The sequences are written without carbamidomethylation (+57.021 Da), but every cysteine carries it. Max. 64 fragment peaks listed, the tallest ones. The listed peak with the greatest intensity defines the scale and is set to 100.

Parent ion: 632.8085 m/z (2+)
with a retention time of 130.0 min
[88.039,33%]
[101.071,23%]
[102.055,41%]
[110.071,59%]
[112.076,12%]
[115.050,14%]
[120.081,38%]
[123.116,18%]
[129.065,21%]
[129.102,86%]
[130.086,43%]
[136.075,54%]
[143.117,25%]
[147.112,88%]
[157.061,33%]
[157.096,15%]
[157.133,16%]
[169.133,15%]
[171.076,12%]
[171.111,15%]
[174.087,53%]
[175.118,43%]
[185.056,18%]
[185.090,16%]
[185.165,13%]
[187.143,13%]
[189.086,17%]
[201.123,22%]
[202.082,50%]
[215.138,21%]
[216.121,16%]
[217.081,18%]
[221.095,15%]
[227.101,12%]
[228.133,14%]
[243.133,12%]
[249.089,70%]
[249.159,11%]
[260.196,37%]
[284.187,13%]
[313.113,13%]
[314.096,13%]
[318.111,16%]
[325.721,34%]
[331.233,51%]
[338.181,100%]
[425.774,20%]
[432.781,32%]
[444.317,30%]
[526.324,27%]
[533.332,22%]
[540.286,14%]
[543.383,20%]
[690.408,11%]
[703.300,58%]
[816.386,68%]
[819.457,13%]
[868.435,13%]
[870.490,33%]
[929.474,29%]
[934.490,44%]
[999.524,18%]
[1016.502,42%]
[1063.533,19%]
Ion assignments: 147.112 is y1 | 260.196 is y2 | 331.233 is y3 | 444.317 is y4 | 543.383 is y5 | 819.457 is y7 | 934.490 is y8 | 1063.533 is y9 | 202.082 is b2 | 129.102 is y1-H2O | 130.086 is y1-NH3 | 870.490 is y8-CH4SO | 185.056 is b2-NH3 | 313.113 is b3-H2O | 314.096 is b3-NH3 | 174.087 is a2 | 88.039 is immonium D | 102.055 is immonium E
Proposed peptides: {"NSEDEM(+15.99)VLALK": "99%"}
Modified residues: oxidation on M6; Share of listed intensity explained: 36%; Protein match: Vitellogenin 3, phosvitinless isoform X1 (vtg3, A0AC58GPD5); Taxon: Danio rerio; Neutral mass: 1263.602 Da; Residues the ladder does not order: N1-S2, E5-M6
Probably co-isolated: M(+15.99)TSIIYSDYR (2+, m/z 632.80): 175.118 is y1 | 249.089 is b2 | 338.181 is y2 | 703.300 is y5 | 816.386 is y6 | 929.474 is y7 | 1016.502 is y8

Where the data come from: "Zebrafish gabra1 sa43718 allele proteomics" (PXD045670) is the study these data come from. Species of origin: Danio rerio. Recorded for this sample: material: whole brain homogenate. Digest: trypsin. Recorded on Q Exactive.